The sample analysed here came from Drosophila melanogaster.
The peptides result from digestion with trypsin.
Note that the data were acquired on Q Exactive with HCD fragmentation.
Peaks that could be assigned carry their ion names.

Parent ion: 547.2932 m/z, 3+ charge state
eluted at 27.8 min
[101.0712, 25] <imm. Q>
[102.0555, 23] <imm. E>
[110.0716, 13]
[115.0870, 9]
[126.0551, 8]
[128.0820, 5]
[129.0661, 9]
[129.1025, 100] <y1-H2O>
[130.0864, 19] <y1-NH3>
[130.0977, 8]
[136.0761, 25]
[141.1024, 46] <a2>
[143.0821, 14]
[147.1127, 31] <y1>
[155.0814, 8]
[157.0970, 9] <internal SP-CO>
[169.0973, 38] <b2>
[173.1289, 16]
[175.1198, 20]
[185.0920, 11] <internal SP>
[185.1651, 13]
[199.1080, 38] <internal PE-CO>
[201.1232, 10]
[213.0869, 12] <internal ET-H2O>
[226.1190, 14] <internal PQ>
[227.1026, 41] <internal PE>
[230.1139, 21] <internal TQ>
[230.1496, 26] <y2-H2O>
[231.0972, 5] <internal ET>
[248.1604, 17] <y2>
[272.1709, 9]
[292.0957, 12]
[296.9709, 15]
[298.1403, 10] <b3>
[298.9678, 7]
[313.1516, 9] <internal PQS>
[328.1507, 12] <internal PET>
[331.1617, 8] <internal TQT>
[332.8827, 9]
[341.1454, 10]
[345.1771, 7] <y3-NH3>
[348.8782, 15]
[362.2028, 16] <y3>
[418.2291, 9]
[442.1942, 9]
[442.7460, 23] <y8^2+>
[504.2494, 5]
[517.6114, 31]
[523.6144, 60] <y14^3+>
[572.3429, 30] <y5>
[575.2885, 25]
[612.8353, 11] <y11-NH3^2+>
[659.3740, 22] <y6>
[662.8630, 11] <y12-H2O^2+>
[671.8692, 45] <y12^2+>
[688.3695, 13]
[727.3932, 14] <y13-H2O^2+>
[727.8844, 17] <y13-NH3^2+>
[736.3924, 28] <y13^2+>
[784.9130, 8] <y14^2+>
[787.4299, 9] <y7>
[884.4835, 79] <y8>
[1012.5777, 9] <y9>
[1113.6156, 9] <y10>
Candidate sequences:
* APETQTKPQSPINTK - confident
PTMs: none; Molecular formula: C70H118N20O25; Error: +0.0 ppm; Cleavages seen: 12 of 14; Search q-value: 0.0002; Protein: Transcription factor (stwl, Q24156); Organism: Drosophila melanogaster; Neutral mass: 1638.858 Da; Peptide ends: one end was not made by the enzyme; Residues the ladder does not order: T4-Q5, P11-I12